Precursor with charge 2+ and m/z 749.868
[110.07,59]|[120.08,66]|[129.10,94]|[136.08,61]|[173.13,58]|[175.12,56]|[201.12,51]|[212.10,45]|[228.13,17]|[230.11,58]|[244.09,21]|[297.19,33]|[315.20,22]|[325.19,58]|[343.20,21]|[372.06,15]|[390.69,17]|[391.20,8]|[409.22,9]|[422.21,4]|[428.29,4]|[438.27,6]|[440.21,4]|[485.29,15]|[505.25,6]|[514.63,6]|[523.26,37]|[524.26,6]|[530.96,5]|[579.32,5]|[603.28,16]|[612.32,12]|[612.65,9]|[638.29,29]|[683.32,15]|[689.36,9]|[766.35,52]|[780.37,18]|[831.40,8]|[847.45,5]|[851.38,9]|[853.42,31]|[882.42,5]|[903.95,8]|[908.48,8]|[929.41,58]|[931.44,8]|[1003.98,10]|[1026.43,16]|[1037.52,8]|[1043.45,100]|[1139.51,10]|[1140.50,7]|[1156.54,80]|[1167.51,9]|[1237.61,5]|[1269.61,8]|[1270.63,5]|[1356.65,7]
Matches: {"AASILNYQDNSFR": "99%"}
Calculated monoisotopic mass: 1497.7212 Da
Share of listed intensity explained: 67%
Bond coverage: 10 of 12
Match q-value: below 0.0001
Observed mass: 1497.721 Da
Ions assigned: 1043.45 [y8+] | 1156.54 [y9+] | 120.08 [imm(F)] | 136.08 [imm(Y)] | 230.11 [b3+] | 173.13 [internal SI-CO] | 325.19 [b4-H2O+] | 929.41 [y7+] | 175.12 [y1+] | 766.35 [y6+] | 201.12 [internal SI] | 212.10 [b3-H2O+] | 523.26 [y4+] | 638.29 [y5+] | 315.20 [a4+] | 244.09 [internal QD] | 343.20 [b4+] | 228.13 [internal LN] | 1026.43 [y8-NH3+] | 1139.51 [y9-NH3+] | 409.22 [y3+] | 391.20 [internal LNY] | 1269.61 [y10+] | 1356.65 [y11+] | 505.25 [y4-H2O+] | 438.27 [b5-H2O+]

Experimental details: The sample was sourced from Mus musculus. Proteins were subjected to digestion with trypsin. The mass spectrometer used was Q Exactive HF-X, with HCD as the fragmentation method.